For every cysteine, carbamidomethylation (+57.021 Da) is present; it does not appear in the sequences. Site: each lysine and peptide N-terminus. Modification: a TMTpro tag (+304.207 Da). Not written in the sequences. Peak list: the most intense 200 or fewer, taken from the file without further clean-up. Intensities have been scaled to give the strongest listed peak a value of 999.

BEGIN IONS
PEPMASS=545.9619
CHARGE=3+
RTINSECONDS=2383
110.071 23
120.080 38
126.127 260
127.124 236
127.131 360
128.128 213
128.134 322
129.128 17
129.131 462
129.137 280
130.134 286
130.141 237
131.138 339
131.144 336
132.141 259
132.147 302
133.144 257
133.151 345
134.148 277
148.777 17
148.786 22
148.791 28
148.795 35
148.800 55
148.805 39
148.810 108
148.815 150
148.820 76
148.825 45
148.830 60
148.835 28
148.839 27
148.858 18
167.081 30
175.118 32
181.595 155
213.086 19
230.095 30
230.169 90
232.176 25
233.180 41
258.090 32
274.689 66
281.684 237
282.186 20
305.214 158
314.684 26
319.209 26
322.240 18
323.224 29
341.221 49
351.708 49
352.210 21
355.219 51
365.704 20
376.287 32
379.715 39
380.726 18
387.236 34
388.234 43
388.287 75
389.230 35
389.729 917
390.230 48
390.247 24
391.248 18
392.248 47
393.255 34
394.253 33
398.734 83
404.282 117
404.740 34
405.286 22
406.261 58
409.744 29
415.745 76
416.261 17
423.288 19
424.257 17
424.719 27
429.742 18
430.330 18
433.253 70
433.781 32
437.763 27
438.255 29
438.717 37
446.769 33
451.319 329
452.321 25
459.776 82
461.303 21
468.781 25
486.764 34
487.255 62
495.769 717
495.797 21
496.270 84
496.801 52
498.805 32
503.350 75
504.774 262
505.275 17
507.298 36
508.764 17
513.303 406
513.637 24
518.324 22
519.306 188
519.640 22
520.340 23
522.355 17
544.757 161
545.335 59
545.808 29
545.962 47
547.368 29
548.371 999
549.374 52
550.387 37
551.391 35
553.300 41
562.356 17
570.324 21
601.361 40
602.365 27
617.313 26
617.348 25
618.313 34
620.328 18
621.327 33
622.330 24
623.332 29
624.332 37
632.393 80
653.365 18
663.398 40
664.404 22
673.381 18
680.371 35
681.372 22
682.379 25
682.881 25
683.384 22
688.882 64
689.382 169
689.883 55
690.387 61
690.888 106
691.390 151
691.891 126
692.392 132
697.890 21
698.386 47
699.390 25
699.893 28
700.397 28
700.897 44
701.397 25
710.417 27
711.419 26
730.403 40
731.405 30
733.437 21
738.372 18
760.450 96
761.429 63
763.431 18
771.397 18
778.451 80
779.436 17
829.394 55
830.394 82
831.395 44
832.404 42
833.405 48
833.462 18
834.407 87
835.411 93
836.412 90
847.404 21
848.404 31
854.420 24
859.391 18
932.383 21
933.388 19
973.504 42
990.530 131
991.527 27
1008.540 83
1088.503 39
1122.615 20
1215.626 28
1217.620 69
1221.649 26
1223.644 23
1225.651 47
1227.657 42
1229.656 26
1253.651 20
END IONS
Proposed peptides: {"TRFS[+79.9663]PDPK": "99%"}
Modified residues: phosphorylation on S4; Share of listed intensity explained: 58%; Cleavages seen: 7 of 7; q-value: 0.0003; Organism: Mus musculus; Observed mass: 1634.864 Da
Matched peaks:
120.080	immonium F
126.127	reporter ion
127.124	reporter ion
127.131	reporter ion
128.128	reporter ion
128.134	reporter ion
129.128	reporter ion
129.131	reporter ion
129.137	reporter ion
130.134	reporter ion
130.141	reporter ion
131.138	reporter ion
131.144	reporter ion
132.141	reporter ion
132.147	reporter ion
133.144	reporter ion
133.151	reporter ion
134.148	reporter ion
213.086	int. PD
274.689	y2(2+)
281.684	b2(2+)
282.186	b2(2+) 13C
305.214	whole tag
355.219	b3(2+)
380.726	y4(2+)
389.729	b4-H3PO4(2+)
390.230	b4-H3PO4(2+) 13C
406.261	b1
438.255	b5-H3PO4(2+)
438.717	b4(2+)
451.319	y1
452.321	y1 13C
495.769	b6-H3PO4(2+)
496.270	b6-H3PO4(2+) 13C
513.303	prec-H3PO4(3+)
513.637	prec-H3PO4(3+) 13C
545.962	prec(3+)
548.371	y2
549.374	y2 13C
562.356	b2
663.398	y3
664.404	y3 13C
760.450	y4
778.451	b4-H3PO4
990.530	b6-H3PO4
991.527	b6-H3PO4 13C
1088.503	b6

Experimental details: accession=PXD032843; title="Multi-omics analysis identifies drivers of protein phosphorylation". The sample analysed here came from Mus musculus. Proteins were digested with trypsin. Which fragmentation method? HCD.